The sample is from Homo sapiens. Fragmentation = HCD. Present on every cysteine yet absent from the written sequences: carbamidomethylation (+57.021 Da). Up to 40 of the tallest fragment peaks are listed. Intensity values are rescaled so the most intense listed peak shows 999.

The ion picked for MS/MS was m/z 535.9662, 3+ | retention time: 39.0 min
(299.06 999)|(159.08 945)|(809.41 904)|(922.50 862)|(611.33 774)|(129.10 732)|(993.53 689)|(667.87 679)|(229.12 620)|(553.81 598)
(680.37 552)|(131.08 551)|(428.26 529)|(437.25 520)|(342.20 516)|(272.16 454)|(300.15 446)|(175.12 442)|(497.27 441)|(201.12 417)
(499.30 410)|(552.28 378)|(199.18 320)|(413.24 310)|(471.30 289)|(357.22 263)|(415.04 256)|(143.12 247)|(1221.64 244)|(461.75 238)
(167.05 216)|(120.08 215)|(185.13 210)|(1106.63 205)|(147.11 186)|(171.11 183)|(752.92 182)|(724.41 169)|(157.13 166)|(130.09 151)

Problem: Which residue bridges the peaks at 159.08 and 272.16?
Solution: A difference of 113.08 is observed; it matches leucine or isoleucine (L/I), residue mass 113.08.

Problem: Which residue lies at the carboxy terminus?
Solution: Arginine, i.e. R.

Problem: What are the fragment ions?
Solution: 131.08 is a2, 143.12 is int GL-CO, 157.13 is int LA-CO, 159.08 is b2, 171.11 is int GL, 175.12 is y1, 185.13 is int LA, 201.12 is int LD-CO, 229.12 is int LD, 272.16 is b3, 300.15 is int DLA, 342.20 is int LLD, 413.24 is int LDLA, 437.25 is y3, 461.75 is y7++, 497.27 is y8++, 552.28 is y4, 553.81 is y9++, 611.33 is y10++, 667.87 is y11++, 680.37 is y5, 724.41 is y12++, 752.92 is y13++, 809.41 is y6, 922.50 is y7, 993.53 is y8, 1106.63 is y9, 1221.64 is y10

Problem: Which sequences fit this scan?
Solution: TGLLDLALEKDYVR, very strong, 99%